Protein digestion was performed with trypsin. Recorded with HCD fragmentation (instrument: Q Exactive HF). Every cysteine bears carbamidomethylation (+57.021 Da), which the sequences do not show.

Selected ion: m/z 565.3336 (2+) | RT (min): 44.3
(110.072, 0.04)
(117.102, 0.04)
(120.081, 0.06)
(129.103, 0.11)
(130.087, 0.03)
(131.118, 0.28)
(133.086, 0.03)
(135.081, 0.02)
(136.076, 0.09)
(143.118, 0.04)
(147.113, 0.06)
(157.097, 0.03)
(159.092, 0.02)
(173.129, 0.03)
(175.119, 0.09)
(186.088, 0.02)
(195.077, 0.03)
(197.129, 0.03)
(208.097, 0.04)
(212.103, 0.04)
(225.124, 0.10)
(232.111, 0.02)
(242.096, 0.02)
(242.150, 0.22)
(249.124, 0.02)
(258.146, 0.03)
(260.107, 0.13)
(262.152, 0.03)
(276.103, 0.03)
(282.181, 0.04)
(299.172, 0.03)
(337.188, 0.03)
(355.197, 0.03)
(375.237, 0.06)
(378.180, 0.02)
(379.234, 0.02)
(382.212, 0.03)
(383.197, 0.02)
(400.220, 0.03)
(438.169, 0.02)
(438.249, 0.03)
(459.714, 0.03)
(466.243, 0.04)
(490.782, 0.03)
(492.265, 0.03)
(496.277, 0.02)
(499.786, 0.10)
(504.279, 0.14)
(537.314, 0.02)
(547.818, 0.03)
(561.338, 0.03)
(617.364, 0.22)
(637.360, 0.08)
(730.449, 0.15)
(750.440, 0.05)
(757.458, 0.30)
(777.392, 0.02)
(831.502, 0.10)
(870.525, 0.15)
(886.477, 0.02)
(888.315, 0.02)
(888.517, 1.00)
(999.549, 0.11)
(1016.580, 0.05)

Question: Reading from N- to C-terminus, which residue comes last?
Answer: R, arginine.

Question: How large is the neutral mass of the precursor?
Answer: Applying (m/z − 1.00728) × 2 yields 1128.653 Da.

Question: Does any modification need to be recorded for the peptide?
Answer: No.

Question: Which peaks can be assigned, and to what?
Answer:
175.119	y1
262.152	y2
375.237	y3
504.279	y4
617.364	y5
730.449	y6
831.502	y7
888.517	y8
1016.580	y9
242.150	b2
299.172	b3
400.220	b4
999.549	y9-17
499.786	y9-18(2+)
225.124	b2-17
382.212	b4-18
383.197	b4-17
496.277	b5-17
186.088	QG internal

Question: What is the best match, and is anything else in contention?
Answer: LQGTIIELSR
Confidence in the match: very strong, 99%
Alternative assignments: none